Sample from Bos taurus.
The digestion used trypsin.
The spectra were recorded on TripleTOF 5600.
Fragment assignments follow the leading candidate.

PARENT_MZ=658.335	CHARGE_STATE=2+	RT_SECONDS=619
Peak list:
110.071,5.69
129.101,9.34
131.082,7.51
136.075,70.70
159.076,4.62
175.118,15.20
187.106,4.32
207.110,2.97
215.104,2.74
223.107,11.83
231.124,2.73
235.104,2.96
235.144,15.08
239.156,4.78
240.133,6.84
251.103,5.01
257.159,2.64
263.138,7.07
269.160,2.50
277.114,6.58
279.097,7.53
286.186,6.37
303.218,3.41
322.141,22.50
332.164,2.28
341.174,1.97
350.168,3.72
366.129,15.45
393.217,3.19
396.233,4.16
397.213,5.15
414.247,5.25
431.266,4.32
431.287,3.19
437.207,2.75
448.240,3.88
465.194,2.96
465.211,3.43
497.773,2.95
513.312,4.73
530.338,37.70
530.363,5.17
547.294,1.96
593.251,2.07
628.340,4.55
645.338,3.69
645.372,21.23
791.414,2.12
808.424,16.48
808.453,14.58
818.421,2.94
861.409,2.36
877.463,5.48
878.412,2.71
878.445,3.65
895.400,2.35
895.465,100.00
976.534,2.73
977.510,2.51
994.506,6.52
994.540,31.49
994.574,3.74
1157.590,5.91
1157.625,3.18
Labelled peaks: 131.082 = a2 | 136.075 = imm. Y | 159.076 = b2 | 175.118 = y1 | 215.104 = int DV | 223.107 = int SY-CO | 235.144 = int YV-CO | 251.103 = int SY | 257.159 = int QK | 263.138 = int YV | 279.097 = int YD | 286.186 = y2-NH3 | 303.218 = y2 | 322.141 = b3 | 366.129 = int SYD | 414.247 = y3-NH3 | 431.266 = y3 | 448.240 = y7 2+ | 497.773 = y8 2+ | 513.312 = y4-NH3 | 530.338 = y4 | 628.340 = y5-NH3 | 645.372 = y5 | 791.414 = y6-NH3 | 808.424 = y6 | 877.463 = y7-H2O | 878.445 = y7-NH3 | 895.465 = y7 | 976.534 = y8-H2O | 977.510 = y8-NH3 | 994.540 = y8 | 1157.590 = y9
First choice: SAYVSYDVQKR
Confidence: confident
Mods: none
Cleavages seen: 9 of 10
Observed mass: 1314.655 Da